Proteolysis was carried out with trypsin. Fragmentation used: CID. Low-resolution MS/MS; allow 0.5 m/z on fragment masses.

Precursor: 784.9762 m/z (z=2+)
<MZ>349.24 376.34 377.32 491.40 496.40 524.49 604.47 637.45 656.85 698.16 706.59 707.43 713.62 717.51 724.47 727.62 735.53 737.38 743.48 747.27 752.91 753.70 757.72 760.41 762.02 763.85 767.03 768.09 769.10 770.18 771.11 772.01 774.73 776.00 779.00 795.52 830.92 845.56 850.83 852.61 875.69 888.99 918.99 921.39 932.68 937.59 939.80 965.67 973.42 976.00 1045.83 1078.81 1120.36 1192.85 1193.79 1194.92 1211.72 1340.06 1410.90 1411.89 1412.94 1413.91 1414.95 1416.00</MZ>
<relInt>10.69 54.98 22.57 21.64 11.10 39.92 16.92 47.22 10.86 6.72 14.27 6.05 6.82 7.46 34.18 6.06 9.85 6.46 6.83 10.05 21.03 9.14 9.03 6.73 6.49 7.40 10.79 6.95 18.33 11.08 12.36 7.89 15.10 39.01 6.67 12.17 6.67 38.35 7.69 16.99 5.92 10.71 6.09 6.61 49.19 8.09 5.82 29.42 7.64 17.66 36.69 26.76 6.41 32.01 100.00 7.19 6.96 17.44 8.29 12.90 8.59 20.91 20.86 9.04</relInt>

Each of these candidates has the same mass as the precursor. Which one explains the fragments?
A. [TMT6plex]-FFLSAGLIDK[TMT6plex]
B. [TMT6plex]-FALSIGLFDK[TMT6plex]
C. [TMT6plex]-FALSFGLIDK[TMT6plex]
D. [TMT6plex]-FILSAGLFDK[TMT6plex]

The answer is A.

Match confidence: 99%
Ion assignments:
mz,ion
349.24,a1+
376.34,y1+
377.32,b1+
491.40,y2+
496.40,a2+
524.49,b2+
604.47,y3+
637.45,b3+
706.59,b4-H2O+
707.43,b4-H2O+ isotope
717.51,y4+
724.47,b4+
774.73,y5+
776.00,precursor-H2O++
795.52,b5+
845.56,y6+
852.61,b6+
932.68,y7+
965.67,b7+
1045.83,y8+
1078.81,b8+
1192.85,y9+
1193.79,b9+
1194.92,b9+ isotope